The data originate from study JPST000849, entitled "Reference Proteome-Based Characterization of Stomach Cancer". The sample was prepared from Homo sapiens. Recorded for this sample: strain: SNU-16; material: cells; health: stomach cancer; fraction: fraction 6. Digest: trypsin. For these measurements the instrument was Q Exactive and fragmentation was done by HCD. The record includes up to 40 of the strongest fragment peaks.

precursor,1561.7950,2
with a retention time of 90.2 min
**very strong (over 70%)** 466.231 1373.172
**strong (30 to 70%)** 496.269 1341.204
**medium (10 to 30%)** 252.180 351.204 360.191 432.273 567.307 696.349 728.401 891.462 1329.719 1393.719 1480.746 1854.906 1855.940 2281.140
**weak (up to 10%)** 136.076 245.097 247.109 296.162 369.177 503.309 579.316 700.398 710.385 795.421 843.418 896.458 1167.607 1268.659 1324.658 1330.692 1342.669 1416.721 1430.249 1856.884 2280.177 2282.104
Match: YTLPPGVDPTQVSSSLSPEGTLTVEAPM[Oxidation]PK[Label:13C(6)15N(2)]
Certainty: 90%
PTMs: oxidation on M28 and a heavy SILAC label on K30
Bond coverage: 14 of 29
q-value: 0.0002
Source protein: Heat shock protein beta-1 (HSPB1, P04792)
Position in protein: 142-171
Organism: Homo sapiens
Precursor neutral mass: 3121.575 Da
Order not fixed by the main ion series: Y1-L3, P5-V7, P9-V12, S13-L16, P18-E19, G20-L22, P27-M28, P29-K30
Annotation: 252.180 [y2], 496.269 [y4], 567.307 [y5], 696.349 [y6], 795.421 [y7], 896.458 [y8], 1167.607 [y11], 1393.719 [y13], 1480.746 [y14], 1854.906 [y18], 2280.177 [y22], 1324.658 [y26++], 1373.172 [y27++], 728.401 [b7], 843.418 [b8], 1268.659 [b12], 432.273 [y4-CH4SO], 503.309 [y5-CH4SO], 1329.719 [y13-CH4SO], 247.109 [b2-H2O], 360.191 [b3-H2O], 710.385 [b7-H2O], 245.097 [internal-PM[Oxidation]], 351.204 [internal-PPGV], 369.177 [internal-PGVD], 466.231 [internal-PPGVD], 136.076 [imm. Y]